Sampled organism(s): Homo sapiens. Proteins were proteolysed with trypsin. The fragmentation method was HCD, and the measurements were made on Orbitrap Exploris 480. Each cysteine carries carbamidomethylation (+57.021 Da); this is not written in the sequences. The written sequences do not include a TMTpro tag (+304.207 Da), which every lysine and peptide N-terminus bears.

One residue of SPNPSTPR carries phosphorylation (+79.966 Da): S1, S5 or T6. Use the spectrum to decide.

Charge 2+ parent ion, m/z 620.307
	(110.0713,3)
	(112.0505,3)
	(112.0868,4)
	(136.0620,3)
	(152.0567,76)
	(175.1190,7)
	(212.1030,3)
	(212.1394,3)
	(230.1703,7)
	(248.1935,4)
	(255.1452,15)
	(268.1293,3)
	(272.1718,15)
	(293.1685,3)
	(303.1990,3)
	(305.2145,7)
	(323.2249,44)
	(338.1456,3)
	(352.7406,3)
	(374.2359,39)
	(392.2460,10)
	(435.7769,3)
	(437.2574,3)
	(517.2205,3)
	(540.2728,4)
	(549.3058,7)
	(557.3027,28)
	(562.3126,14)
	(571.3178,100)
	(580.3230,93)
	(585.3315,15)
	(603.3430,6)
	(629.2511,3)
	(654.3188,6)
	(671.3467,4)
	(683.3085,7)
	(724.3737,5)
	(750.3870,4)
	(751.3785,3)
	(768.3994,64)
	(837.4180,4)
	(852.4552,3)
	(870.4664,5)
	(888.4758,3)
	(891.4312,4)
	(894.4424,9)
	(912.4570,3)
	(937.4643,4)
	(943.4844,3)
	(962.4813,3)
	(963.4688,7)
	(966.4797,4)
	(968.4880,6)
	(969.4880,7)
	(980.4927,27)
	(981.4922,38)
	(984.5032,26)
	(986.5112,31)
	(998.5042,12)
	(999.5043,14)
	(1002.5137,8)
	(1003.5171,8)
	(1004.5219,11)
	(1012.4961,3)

The site turns out to be S1: S(+79.97)PNPSTPR. Compatible with y5 at 557.3027, b3 at 683.3085 and y7 at 768.3994: S1. Not compatible: S5. Modification at S1 explains y5 at 557.3027, b3 at 683.3085 and y7 at 768.3994; modification at T6 does not.

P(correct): 99%
Explained peaks:
imm R-NH3	112.0868
y1	175.1190
y2-NH3	255.1452
y2	272.1718
tag ion	305.2145
y5-NH3	540.2728
y5	557.3027
precursor-H3PO4^2+	571.3178
b3-H3PO4	585.3315
y6-NH3	654.3188
y6	671.3467
b3	683.3085
y7-H2O	750.3870
y7-NH3	751.3785
y7	768.3994
b6-H3PO4	870.4664